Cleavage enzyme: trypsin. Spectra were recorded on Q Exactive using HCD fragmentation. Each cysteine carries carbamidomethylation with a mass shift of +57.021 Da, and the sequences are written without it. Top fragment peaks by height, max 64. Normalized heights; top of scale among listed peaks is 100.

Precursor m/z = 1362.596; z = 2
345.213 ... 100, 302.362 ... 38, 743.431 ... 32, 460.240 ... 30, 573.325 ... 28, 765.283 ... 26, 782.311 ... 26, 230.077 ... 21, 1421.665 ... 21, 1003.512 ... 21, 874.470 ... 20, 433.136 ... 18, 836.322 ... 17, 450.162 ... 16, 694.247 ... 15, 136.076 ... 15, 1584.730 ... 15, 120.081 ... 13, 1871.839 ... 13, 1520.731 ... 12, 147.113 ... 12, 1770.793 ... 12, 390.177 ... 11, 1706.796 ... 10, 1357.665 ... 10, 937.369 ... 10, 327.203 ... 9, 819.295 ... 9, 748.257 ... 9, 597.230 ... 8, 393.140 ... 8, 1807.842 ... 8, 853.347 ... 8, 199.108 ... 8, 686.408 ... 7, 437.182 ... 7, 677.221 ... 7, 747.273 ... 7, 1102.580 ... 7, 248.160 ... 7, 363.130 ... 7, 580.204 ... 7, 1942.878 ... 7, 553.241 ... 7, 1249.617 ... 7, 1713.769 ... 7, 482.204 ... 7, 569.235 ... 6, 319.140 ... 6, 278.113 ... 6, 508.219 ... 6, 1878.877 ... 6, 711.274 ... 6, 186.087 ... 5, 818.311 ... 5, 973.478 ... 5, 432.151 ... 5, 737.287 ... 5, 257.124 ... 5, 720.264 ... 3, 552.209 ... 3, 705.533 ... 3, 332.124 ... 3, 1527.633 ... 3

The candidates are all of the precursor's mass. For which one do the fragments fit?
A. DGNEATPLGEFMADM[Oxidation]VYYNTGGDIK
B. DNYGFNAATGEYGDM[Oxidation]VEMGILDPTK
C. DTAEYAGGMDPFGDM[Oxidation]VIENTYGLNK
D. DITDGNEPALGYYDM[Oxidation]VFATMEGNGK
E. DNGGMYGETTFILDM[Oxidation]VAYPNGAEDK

DNYGFNAATGEYGDM[Oxidation]VEMGILDPTK (B).

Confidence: firm
Labelled peaks:
F immonium	120.081
Y immonium	136.076
y1+	147.113
internal NA	186.087
internal PT	199.108
b2+	230.077
y2+	248.160
internal NAA	257.124
internal NY	278.113
internal GFN	319.140
y3-H2O+	327.203
y3+	345.213
internal GFNA	390.177
b3+	393.140
b4-H2O+	432.151
b4-NH3+	433.136
b4+	450.162
y4+	460.240
internal NYGF	482.204
a5+	569.235
y5+	573.325
b5-NH3+	580.204
b5+	597.230
y6+	686.408
b6-NH3+	694.247
b6+	711.274
y7+	743.431
b7-NH3+	765.283
b7+	782.311
b8-NH3+	836.322
b8+	853.347
y8+	874.470
b9-NH3+	937.369
y9+	1003.512
y10+	1102.580
y11+	1249.617
y13-CH4SO+	1357.665
y13+	1421.665
y14-CH4SO+	1520.731
y14+	1584.730
y16-CH4SO+	1706.796
y15+	1713.769
y16+	1770.793
y17-CH4SO+	1807.842
y17+	1871.839
y18-CH4SO+	1878.877
y18+	1942.878